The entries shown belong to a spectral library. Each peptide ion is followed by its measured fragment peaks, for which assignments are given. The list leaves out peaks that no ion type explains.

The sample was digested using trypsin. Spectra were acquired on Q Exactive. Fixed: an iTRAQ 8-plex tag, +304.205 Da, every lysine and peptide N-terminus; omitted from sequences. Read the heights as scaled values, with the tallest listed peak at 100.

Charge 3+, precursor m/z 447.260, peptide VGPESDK
	102.056[3%] <Imm-E>
	226.162[3%] <y1++>
	284.123[9%] <GPE internal>
	305.210[30%] <whole tag>
	376.283[16%] <a1>
	404.278[63%] <b1>
	431.232[3%] <y5-H2O++>
	433.304[4%] <a2>
	451.316[59%] <y1>
	461.299[100%] <b2>
	566.342[21%] <y2>
	653.373[25%] <y3>
	687.398[5%] <b4>
	764.401[8%] <y4-H2O>
	782.418[5%] <y4>
Reliability: very high, 99%

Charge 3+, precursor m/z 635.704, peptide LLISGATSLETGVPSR
	102.055[7%] <Imm-E>
	145.061[6%] <SG internal>
	173.128[17%] <IS-CO internal>
	175.119[26%] <y1>
	185.092[9%] <PS internal>
	201.124[8%] <IS internal>
	243.134[7%] <LE internal>
	245.124[6%] <y2-NH3>
	305.210[15%] <whole tag>
	341.187[9%] <y3-H2O>
	342.177[49%] <y3-NH3>
	359.203[77%] <y3>
	390.296[8%] <a1>
	418.294[74%] <b1>
	458.269[11%] <y4>
	503.380[9%] <a2>
	515.295[47%] <y5>
	531.378[100%] <b2>
	616.340[68%] <y6>
	644.460[43%] <b3>
	727.372[19%] <y7-H2O>
	728.365[6%] <y7-NH3>
	731.494[15%] <b4>
	745.382[58%] <y7>
	770.501[7%] <b5-H2O>
	788.514[33%] <b5>
	858.465[19%] <y8>
	859.541[18%] <b6>
	942.587[8%] <b7-H2O>
	945.498[21%] <y9>
	1029.625[20%] <b8-H2O>
	1046.548[8%] <y10>
Reliability: very high, 99%

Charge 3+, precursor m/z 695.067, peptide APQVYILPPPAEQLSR
	101.071[5%] <Imm-Q>
	102.055[4%] <Imm-E>
	136.075[86%] <Imm-Y>
	175.119[10%] <y1>
	183.149[5%] <LP-CO internal>
	195.113[4%] <PP internal>
	201.123[2%] <LS internal>
	211.144[2%] <LP internal>
	226.118[11%] <PQ internal>
	249.159[6%] <YI-CO internal>
	277.154[2%] <YI internal>
	305.209[14%] <whole tag>
	325.186[8%] <PQV internal>
	376.246[66%] <b1>
	395.191[2%] <PPAE internal>
	400.716[12%] <y7++>
	426.197[4%] <PAEQ internal>
	449.243[31%] <y8++>
	488.250[5%] <PQVY internal>
	497.768[14%] <y9++>
	503.289[9%] <y4>
	601.356[44%] <b3>
	672.430[5%] <a4>
	700.425[60%] <b4>
	703.367[2%] <y6>
	800.422[25%] <y7>
	863.489[41%] <b5>
	880.459[6%] <y8-NH3>
	897.478[24%] <y8>
	976.570[19%] <b6>
	994.529[100%] <y9>
	1089.648[4%] <b7>
	1107.610[9%] <y10>
	1220.685[4%] <y11>
Reliability: very high, 99%

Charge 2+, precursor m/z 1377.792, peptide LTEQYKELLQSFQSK
	305.208[63%] <whole tag>
	390.299[18%] <a1>
	418.292[100%] <b1>
	451.313[85%] <y1>
	491.341[14%] <a2>
	501.331[16%] <b2-H2O>
	519.342[30%] <b2>
	538.345[63%] <y2>
	648.381[50%] <b3>
	649.376[22%] <y3-NH3>
	666.403[21%] <y3>
	750.928[11%] <b7++>
	776.437[43%] <b4>
	813.479[21%] <y4>
	864.014[14%] <b9++>
	900.501[41%] <y5>
	928.044[14%] <b10++>
	939.500[39%] <b5>
	962.547[13%] <b11-H2O++>
	1011.542[15%] <y6-NH3>
	1028.561[24%] <y6>
	1141.650[24%] <y7>
	1254.729[13%] <y8>
	1371.807[22%] <b6>
	1383.761[11%] <y9>
	1500.832[26%] <b7>
	1613.940[22%] <b8>
	1727.020[14%] <b9>
	1855.069[11%] <b10>
Reliability: very high, 99%

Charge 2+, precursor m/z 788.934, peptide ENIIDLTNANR
	112.087[7%] <Imm-R-NH3>
	158.092[23%] <y1-NH3>
	175.119[74%] <y1>
	272.135[12%] <y2-NH3>
	305.211[22%] <whole tag>
	434.254[67%] <b1>
	457.216[8%] <y4-NH3>
	548.294[60%] <b2>
	633.385[24%] <a3>
	661.382[43%] <b3>
	671.344[7%] <y6-NH3>
	688.369[100%] <y6>
	780.412[27%] <prec-NH3++>
	803.396[40%] <y7>
	889.484[34%] <b5>
	916.476[33%] <y8>
	1029.567[22%] <y9>
	1143.615[61%] <y10>
Reliability: very high, 99%